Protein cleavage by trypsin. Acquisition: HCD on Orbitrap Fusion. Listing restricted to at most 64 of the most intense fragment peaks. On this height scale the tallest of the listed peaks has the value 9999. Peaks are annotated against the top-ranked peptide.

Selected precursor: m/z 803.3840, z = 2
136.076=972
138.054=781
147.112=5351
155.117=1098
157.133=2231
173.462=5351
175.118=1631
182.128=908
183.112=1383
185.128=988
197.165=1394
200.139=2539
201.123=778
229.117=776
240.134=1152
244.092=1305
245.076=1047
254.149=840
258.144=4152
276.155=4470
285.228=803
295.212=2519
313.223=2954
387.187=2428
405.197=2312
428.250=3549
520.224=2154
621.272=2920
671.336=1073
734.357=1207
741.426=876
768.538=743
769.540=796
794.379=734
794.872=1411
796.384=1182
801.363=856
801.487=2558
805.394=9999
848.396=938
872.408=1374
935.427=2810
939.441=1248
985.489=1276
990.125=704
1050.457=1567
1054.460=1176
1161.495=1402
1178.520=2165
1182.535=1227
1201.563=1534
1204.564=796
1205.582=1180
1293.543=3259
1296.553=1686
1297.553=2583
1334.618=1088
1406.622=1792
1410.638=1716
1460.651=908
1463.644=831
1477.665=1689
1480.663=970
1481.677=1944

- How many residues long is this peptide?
  14 residues long.

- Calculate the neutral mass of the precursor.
  Mass (neutral) 1604.753 Da, computed as (m/z − 1.00728) × 2.

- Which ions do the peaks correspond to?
  147.112 y1+ | 157.133 int AI-CO | 182.128 b2-H2O+ | 183.112 b2-NH3+ | 185.128 int AI | 200.139 b2+ | 201.123 int ID-CO | 229.117 int ID | 244.092 int DQ | 245.076 int DE | 258.144 y2-H2O+ | 276.155 y2+ | 285.228 a3+ | 295.212 b3-H2O+ | 313.223 b3+ | 387.187 y3-H2O+ | 405.197 y3+ | 428.250 b4+ | 520.224 y4+ | 621.272 y5+ | 671.336 b6+ | 734.357 y6+ | 794.379 prec-H2O++ | 794.872 prec-NH3++ | 848.396 y7+ | 872.408 b8+ | 935.427 y8+ | 985.489 b9+ | 1050.457 y9+ | 1161.495 y10-NH3+ | 1178.520 y10+ | 1201.563 b11+ | 1293.543 y11+ | 1406.622 y12+ | 1477.665 y13+

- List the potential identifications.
  KAIDQDSNLTDEEK
P(correct): 99%

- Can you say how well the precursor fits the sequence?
  Theoretical m/z 803.3838; mass error +0.3 ppm.